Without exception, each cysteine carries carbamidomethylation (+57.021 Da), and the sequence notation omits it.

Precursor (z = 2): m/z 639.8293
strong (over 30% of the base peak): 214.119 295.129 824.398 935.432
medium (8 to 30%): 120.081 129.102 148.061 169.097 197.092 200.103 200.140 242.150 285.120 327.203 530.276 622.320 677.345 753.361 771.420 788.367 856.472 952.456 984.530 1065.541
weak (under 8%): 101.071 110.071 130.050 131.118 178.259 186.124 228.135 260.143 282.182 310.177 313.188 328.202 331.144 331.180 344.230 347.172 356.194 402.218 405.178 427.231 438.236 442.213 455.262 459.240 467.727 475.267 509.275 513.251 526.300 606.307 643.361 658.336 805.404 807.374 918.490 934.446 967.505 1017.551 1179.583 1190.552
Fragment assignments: 148.061 y1 +E; 295.129 y2 +F; 622.320 y5 +KAQ; 753.361 y6 +M; 824.398 y7 +A; 952.456 y8 +Q; 1065.541 y9 +L; 1179.583 y10 +N; 214.119 b2 +VN; 327.203 b3 +L; 455.262 b4 +Q; 526.300 b5 +A; 856.472 b8 +MKA; 984.530 b9 +Q; 130.050 y1-H2O; 405.178 y3-H2O; 807.374 y7-NH3; 934.446 y8-H2O; 935.432 y8-NH3; 467.727 y8-H2O++; 197.092 b2-NH3; 310.177 b3-NH3; 438.236 b4-NH3; 509.275 b5-NH3; 967.505 b9-NH3; 186.124 a2; 200.103 int QA; 200.140 int KA; 228.135 int NL; 242.150 int LQ; 260.143 int MK; 313.188 int LQA; 331.144 int QAM; 331.180 int AMK; 347.172 int AQF; 356.194 int NLQ; 402.218 int AMKA; 427.231 int NLQA; 459.240 int QAMK; 475.267 int KAQF; 101.071 Q immonium; 120.081 F immonium
Assignment: VNLQAMKAQFE
Confidence: very high
Other possibilities: n/a
PTMs: none
Precursor mass error: +0.2 ppm
Intensity explained: 79%
Backbone bonds with an ion: 9 of 10
Protein match: Myosin-9 (MYH9, P35579)
Position in protein: 1560-1570
Measured neutral mass: 1277.644 Da

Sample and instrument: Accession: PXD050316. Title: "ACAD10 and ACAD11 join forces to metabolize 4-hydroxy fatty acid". The sample under study is from Homo sapiens. HA/SBP-tagged ACAD10 affinity-purified from HepG2 lysate with anti-HA or streptavidin beads; S-Trap digestion with trypsin/LysC; nano-LC reversed-phase C18 gradient; Orbitrap Fusion Lumos DDA with HCD, Orbitrap MS1/MS2; Proteome Discoverer Sequest search. Sample details: material: cell lysate affinity pull-down; extract: anti-HA pull-down. Data were collected with HCD fragmentation on Orbitrap Fusion Lumos.